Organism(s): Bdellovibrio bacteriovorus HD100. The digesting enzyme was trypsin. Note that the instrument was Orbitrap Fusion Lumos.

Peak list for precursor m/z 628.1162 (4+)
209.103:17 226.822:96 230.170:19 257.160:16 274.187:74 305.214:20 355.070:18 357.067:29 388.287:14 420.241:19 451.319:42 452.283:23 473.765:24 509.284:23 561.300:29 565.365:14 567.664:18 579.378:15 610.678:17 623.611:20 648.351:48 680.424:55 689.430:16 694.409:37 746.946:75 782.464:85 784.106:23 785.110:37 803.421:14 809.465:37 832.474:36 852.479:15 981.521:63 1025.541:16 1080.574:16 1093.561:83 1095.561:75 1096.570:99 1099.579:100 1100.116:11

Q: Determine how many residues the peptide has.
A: It contains 14 residues.

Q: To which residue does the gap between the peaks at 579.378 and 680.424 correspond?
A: Spacing 101.046 -> threonine (T), residue mass 101.048.

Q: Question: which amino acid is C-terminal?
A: That is lysine (K).

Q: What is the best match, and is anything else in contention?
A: (tmtpro)-DIDLAIK(tmtpro)DAHETQK(tmtpro)
ID confidence: high

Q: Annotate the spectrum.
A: 305.214 intact tag; 420.241 b1+; 451.319 y1+; 473.765 y5++; 509.284 y6++; 567.664 b10+++; 579.378 y2+; 610.678 b11+++; 623.611 prec-H2O++++; 648.351 b3+; 680.424 y3+; 689.430 b7++; 746.946 b8++; 782.464 b9++; 809.465 y4+; 832.474 b5+
Looks chimeric with: (tmtpro)-FLETGEVR/2 at m/z 627.85, with 274.187 y2+; 561.300 y5+; 565.365 b2+; 694.409 b3+; 803.421 y7+; 852.479 b5+; 981.521 b6+